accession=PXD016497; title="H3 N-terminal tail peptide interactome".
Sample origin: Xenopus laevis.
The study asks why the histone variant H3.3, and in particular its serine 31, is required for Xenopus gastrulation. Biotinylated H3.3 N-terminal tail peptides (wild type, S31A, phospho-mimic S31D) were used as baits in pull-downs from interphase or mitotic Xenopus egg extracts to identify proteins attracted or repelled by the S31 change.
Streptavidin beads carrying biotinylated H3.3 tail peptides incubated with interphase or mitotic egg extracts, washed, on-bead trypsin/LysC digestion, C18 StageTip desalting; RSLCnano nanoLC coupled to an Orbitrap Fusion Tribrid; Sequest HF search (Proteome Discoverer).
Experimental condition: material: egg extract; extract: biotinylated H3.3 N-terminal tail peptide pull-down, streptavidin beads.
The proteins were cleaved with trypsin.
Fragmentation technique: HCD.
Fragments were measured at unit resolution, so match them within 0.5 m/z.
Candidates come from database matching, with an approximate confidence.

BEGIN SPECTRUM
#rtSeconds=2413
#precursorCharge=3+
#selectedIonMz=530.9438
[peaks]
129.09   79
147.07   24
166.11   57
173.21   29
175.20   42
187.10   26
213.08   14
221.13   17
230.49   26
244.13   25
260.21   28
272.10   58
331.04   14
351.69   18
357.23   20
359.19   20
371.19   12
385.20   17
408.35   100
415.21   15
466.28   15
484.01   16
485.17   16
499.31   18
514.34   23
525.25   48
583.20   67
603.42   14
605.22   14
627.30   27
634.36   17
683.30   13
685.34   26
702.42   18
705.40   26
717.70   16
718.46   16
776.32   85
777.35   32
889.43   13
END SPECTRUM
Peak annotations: a1 129.09 | y2++ 166.11 | y1 175.20 | y2 or b5++ 331.04 | y5++ 351.69 | a3 357.23 | b3 385.20 | y6++ 408.35 | b4-H2O 514.34 | parent-H2O+++ 525.25 | y5-NH3 685.34 | y5 702.42 | y11++ 717.70 | b6 776.32 | b6 M+1 777.35 | b7 889.43
Sequence: REVFEDILEERR
Certainty: 0.95
Competing matches: n/a
Theoretical neutral mass: 1589.8162 Da
Error: -4.1 ppm
Intensity explained: 52%
Backbone bonds with an ion: 6 of 11
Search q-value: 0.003
Observed mass: 1589.810 Da
Order not shown by the fragments: E2-V3, F4-D6, L8-E10